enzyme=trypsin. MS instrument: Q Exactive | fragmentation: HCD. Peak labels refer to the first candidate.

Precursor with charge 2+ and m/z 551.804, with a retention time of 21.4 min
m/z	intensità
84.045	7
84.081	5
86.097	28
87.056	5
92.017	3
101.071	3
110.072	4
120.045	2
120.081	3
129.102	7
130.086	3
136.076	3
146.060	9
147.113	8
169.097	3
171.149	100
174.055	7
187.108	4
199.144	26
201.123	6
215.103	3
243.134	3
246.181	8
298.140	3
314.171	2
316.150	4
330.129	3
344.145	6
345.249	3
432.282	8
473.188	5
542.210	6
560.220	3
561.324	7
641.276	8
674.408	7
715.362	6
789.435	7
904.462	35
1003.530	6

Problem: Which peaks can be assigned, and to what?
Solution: 147.113 -> y1; 246.181 -> y2; 345.249 -> y3; 432.282 -> y4; 561.324 -> y5; 674.408 -> y6; 789.435 -> y7; 904.462 -> y8; 1003.530 -> y9; 199.144 -> b2; 314.171 -> b3; 129.102 -> y1-H2O; 130.086 -> y1-NH3; 171.149 -> a2; 169.097 -> internal SV-H2O; 187.108 -> internal SV; 215.103 -> internal VD; 243.134 -> internal IE; 298.140 -> internal ESV-H2O; 316.150 -> internal ESV; 330.129 -> internal VDD; 344.145 -> internal DDI; 473.188 -> internal DDIE; 84.045 -> Imm-E-H2O; 84.081 -> Imm-K-NH3; 86.097 -> Imm-L/I

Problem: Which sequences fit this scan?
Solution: VVDDIESVVK - 99%

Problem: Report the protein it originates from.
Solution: tRNA (Guanine-N(1)-)-methyltransferase (M1G-methyltransferase) (TRNA [GM37] methyltransferase) (COPRO5265_0703, B5Y8F4, Coprothermobacter proteolyticus), residues 92 to 101.

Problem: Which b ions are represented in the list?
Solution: b2 and b3.